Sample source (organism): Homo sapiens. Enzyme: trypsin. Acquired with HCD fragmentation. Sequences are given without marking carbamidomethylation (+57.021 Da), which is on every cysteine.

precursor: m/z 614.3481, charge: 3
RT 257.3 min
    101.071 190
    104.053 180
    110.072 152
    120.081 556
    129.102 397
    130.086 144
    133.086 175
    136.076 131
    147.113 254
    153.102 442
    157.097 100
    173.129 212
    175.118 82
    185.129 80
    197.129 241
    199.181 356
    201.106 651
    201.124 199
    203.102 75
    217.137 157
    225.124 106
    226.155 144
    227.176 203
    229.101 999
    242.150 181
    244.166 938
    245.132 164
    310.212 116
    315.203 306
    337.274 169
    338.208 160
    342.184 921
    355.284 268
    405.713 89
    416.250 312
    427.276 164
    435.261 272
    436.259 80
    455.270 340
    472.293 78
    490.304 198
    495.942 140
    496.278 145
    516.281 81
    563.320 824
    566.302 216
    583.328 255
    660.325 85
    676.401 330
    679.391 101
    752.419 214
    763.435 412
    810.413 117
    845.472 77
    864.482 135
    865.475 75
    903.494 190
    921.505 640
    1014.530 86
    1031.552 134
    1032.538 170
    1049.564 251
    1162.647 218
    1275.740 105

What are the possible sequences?
(-17.03)-QLLPMLLQGTSIFTAPK (0.99)

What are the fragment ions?
147.113 y1+; 244.166 y2+; 315.203 y3+; 416.250 y4+; 563.320 y5+; 676.401 y6+; 763.435 y7+; 864.482 y8+; 921.505 y9+; 1049.564 y10+; 1162.647 y11+; 1275.740 y12+; 752.419 y14++; 225.124 b2+; 338.208 b3+; 435.261 b4+; 566.302 b5+; 679.391 b6+; 129.102 y1-H2O+; 130.086 y1-NH3+; 226.155 y2-H2O+; 1031.552 y10-H2O+; 1032.538 y10-NH3+; 516.281 y10-H2O++; 903.494 b8-NH3+; 197.129 a2+; 310.212 a3+; 173.129 SI-CO internal; 199.181 LL-CO internal; 201.106 PM-CO internal; 201.124 SI internal; 217.137 ML-CO internal; 227.176 LL internal; 229.101 PM internal; 242.150 LQ internal; 245.132 ML internal; 342.184 LPM internal; 455.270 LLPM internal; 583.328 PMLLQ internal; 101.071 Imm-Q; 104.053 Imm-M; 120.081 Imm-F

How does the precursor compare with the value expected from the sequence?
Theoretical m/z = 614.3462, thus error = +3.1 ppm.

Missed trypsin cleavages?
No missed cleavages.

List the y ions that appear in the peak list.
y1, y2, y3, y4, y5, y6, y7, y8, y9, y10, y11, y12 and y14.

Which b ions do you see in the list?
b2, b3, b4, b5 and b6.